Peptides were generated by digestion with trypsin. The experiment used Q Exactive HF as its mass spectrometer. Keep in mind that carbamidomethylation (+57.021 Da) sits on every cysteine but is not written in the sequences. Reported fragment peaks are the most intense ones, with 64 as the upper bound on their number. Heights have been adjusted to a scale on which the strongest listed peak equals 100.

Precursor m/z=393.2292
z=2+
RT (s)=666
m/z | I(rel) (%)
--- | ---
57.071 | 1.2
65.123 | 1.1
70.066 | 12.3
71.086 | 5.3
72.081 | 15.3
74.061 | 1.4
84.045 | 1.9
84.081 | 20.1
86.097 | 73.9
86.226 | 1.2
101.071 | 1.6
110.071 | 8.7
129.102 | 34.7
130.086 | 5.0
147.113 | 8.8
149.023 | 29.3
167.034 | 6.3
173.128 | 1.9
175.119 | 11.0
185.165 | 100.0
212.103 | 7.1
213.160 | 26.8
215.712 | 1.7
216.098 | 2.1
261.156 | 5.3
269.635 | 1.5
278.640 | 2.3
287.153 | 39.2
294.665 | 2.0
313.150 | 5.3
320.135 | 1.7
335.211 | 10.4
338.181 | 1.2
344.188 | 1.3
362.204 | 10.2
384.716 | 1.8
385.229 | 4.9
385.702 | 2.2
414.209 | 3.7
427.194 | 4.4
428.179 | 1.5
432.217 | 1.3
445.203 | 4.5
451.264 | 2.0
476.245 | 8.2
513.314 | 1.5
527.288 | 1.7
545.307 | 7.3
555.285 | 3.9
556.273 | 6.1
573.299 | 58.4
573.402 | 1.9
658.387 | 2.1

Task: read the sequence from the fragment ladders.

In neutral form, the 2+ precursor at m/z 393.2292 has a mass of 784.444 Da.

From a start of water plus a proton (19.018), the y ions read from the C-terminal end:
y1 147.113: +128.095 = K
y2 261.156: +114.043 = N
y3 362.204: +101.048 = T
y4 476.245: +114.041 = N
y5 573.299: +97.054 = P
Final y -> MH+: 212.15 = a mass that would fit L/I + V

That gives [gap 212.15]PNTNK; these steps do not settle the rest.

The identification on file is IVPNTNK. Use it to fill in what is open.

IV weighs 212.152, for the gap of 212.15.
Whole peptide: calculated 784.444 Da, measured 784.444.

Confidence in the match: near certain
Assignments: {"70.07": "Imm-P", "72.08": "Imm-V", "74.06": "Imm-T", "84.08": "Imm-K-NH3", "86.10": "Imm-L/I", "129.10": "y1-H2O", "130.09": "y1-NH3", "147.11": "y1", "185.17": "a2", "212.10": "int(PN)", "213.16": "b2", "216.10": "int(NT)", "261.16": "y2", "278.64": "y5-NH3++", "287.15": "y5++", "313.15": "int(PNT)", "362.20": "y3", "384.72": "precursor-NH3++", "427.19": "int(PNTN)", "476.25": "y4", "555.29": "y5-H2O", "556.27": "y5-NH3", "573.30": "y5"}